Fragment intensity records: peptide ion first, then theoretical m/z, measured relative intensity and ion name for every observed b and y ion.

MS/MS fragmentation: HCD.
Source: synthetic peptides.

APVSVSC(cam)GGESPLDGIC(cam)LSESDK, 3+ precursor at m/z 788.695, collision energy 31
147.113 37 y1+
169.097 28 b2+
262.140 17 y2+
268.166 17 b3+
349.172 36 y3+
419.684 3 y7++
454.266 30 b5+
476.226 3 y8++
478.214 30 y4+
541.298 12 b6+
565.246 55 y5+
667.319 16 y12++
678.330 24 y6+
701.329 6 b7+
710.835 2 y13++
758.350 13 b8+
815.372 12 b9+
838.361 100 y7+
944.414 30 b10+
951.445 9 y8+
1008.467 51 y9+
1031.446 33 b11+
1123.494 59 y10+
1128.499 1 b12+
1236.578 19 y11+
1241.583 6 b13+
1333.630 18 y12+
1356.610 6 b14+
1413.631 1 b15+
1420.662 1 y13+
1606.726 1 y15+
1663.748 1 y16+

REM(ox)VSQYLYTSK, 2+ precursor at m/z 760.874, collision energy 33
147.113 47 y1+
234.145 87 y2+
286.151 2 b2+
335.193 84 y3+
374.176 6 b6++
455.708 26 b7++
498.256 53 y4+
512.250 10 b8++
532.255 9 b4+
593.782 3 b9++
611.340 14 y5+
619.287 7 b5+
644.306 4 b10++
747.345 60 b6+
774.403 7 y6+
902.462 3 y7+
910.409 92 b7+
989.494 6 y8+
1023.493 100 b8+
1088.562 3 y9+
1186.556 39 b9+
1287.604 24 b10+
1374.636 9 b11+

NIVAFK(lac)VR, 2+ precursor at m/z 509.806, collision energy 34
175.119 100 y1+
228.134 36 b2+
327.203 37 b3+
621.372 21 y4+

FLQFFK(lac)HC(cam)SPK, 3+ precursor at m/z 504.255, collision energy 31
147.113 100 y1+
244.166 91 y2+
261.160 65 b2+
314.647 17 y5++
331.198 33 y3+
389.218 39 b3+
488.239 21 y7++
561.774 6 y8++
590.784 20 b8++
628.287 9 y5+
683.355 21 b5+
828.403 3 y6+
975.472 11 y7+

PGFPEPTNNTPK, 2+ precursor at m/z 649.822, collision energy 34
147.113 13 y1+
155.081 100 b2+
244.166 22 y2+
302.150 32 b3+
345.213 2 y3+
386.203 10 y7++
399.203 5 b4+
459.256 2 y4+
499.251 15 y9++
528.245 14 b5+
572.785 3 y10++
573.299 8 y5+
674.347 6 y6+
771.400 74 y7+
900.442 13 y8+
997.495 92 y9+
1144.563 2 y10+
1201.585 10 y11+

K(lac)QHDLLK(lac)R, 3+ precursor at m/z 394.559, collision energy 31
175.119 39 y1+
188.121 5 y2++
233.624 17 b3++
244.663 9 y3++
291.138 47 b4++
301.205 3 y4++
329.182 13 b2+
347.680 12 b5++
375.235 99 y2+
427.248 21 y6++
466.241 15 b3+
488.319 100 y3+
491.277 3 y7++
581.268 51 b4+
601.403 25 y4+
694.352 20 b5+
716.430 19 y5+
807.436 3 b6+
853.489 1 y6+

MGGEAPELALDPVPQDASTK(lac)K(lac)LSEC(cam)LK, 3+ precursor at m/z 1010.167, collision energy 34
147.113 46 y1+
189.069 8 b2+
246.091 11 b3+
260.197 31 y2+
375.133 21 b4+
446.170 44 b5+
543.223 7 b6+
672.266 22 b7+
785.350 52 b8+
856.387 59 b9+
969.471 46 b10+
1030.514 100 y17++
1040.499 14 b20++
1084.498 62 b11+
1179.117 28 y20++
1280.619 56 b13+
1505.730 15 b15+

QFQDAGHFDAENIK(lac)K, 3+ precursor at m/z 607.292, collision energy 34
147.113 37 y1+
276.134 18 b2+
347.229 100 y2+
460.313 15 y3+
574.356 19 y4+
587.299 17 y9++
615.809 13 y10++
651.328 15 y11++
703.398 14 y5+
708.841 27 y12++
772.871 3 y13++
774.436 29 y6+
846.405 5 y14++
889.463 42 y7+
1036.531 48 y8+
1173.590 4 y9+

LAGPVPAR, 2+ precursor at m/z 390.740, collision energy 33
175.119 36 y1+
185.128 22 b2+
242.150 4 b3+
246.156 3 y2+
270.169 7 y5++
298.679 1 y6++
343.209 100 y3+
442.277 20 y4+
539.330 24 y5+
596.352 98 y6+
667.389 58 y7+